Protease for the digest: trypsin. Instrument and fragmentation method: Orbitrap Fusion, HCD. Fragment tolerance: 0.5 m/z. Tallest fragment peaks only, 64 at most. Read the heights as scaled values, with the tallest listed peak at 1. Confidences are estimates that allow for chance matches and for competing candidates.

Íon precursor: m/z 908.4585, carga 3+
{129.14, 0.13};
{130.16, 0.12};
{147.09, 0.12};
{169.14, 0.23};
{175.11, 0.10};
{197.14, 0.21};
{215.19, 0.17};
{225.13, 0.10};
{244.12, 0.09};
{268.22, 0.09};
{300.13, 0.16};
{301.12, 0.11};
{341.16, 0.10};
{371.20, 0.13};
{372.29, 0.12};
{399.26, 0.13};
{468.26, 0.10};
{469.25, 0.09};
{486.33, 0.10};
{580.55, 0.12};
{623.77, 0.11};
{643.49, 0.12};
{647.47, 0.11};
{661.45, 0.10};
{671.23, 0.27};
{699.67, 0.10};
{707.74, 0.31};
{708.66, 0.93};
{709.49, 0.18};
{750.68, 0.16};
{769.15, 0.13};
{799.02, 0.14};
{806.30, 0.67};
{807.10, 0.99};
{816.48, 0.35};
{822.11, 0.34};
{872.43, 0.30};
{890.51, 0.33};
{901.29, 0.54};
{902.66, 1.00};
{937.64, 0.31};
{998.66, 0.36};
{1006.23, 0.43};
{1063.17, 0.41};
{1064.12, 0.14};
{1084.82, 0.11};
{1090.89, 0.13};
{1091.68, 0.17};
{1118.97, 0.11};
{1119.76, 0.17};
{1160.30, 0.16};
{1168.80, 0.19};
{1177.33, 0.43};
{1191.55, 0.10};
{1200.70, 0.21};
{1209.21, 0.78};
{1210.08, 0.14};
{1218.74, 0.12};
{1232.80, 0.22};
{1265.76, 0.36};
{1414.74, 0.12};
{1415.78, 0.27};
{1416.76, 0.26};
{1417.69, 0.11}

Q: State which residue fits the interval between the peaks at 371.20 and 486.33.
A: Gap of 115.13 observed, consistent with residue mass 115.03 for aspartate (D).

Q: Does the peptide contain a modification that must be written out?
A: Negative.

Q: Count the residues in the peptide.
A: It has 23 residues.

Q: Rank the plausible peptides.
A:
1) ELQDLEADDKIHELHPESHVQIK (high)

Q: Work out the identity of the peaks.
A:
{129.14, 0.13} y1-H2O+;
{130.16, 0.12} ?;
{147.09, 0.12} y1+;
{169.14, 0.23} ?;
{175.11, 0.10} ?;
{197.14, 0.21} ?;
{215.19, 0.17} a2+;
{225.13, 0.10} b2-H2O+;
{244.12, 0.09} ?;
{268.22, 0.09} ?;
{300.13, 0.16} ?;
{301.12, 0.11} ?;
{341.16, 0.10} ?;
{371.20, 0.13} b3+;
{372.29, 0.12} ?;
{399.26, 0.13} ?;
{468.26, 0.10} b4-H2O+;
{469.25, 0.09} ?;
{486.33, 0.10} b4+;
{580.55, 0.12} ?;
{623.77, 0.11} ?;
{643.49, 0.12} ?;
{647.47, 0.11} ?;
{661.45, 0.10} ?;
{671.23, 0.27} ?;
{699.67, 0.10} ?;
{707.74, 0.31} ?;
{708.66, 0.93} ?;
{709.49, 0.18} ?;
{750.68, 0.16} ?;
{769.15, 0.13} b13++;
{799.02, 0.14} ?;
{806.30, 0.67} ?;
{807.10, 0.99} ?;
{816.48, 0.35} ?;
{822.11, 0.34} ?;
{872.43, 0.30} ?;
{890.51, 0.33} ?;
{901.29, 0.54} ?;
{902.66, 1.00} p-H2O+++;
{937.64, 0.31} y8+;
{998.66, 0.36} y17++;
{1006.23, 0.43} ?;
{1063.17, 0.41} y18++;
{1064.12, 0.14} ?;
{1084.82, 0.11} ?;
{1090.89, 0.13} ?;
{1091.68, 0.17} ?;
{1118.97, 0.11} b19++;
{1119.76, 0.17} y19++;
{1160.30, 0.16} ?;
{1168.80, 0.19} b20++;
{1177.33, 0.43} y20++;
{1191.55, 0.10} ?;
{1200.70, 0.21} ?;
{1209.21, 0.78} ?;
{1210.08, 0.14} ?;
{1218.74, 0.12} ?;
{1232.80, 0.22} b21++;
{1265.76, 0.36} ?;
{1414.74, 0.12} ?;
{1415.78, 0.27} ?;
{1416.76, 0.26} ?;
{1417.69, 0.11} ?

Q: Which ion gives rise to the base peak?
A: m/z 902.66 is p-H2O+++: the whole peptide after loss of water.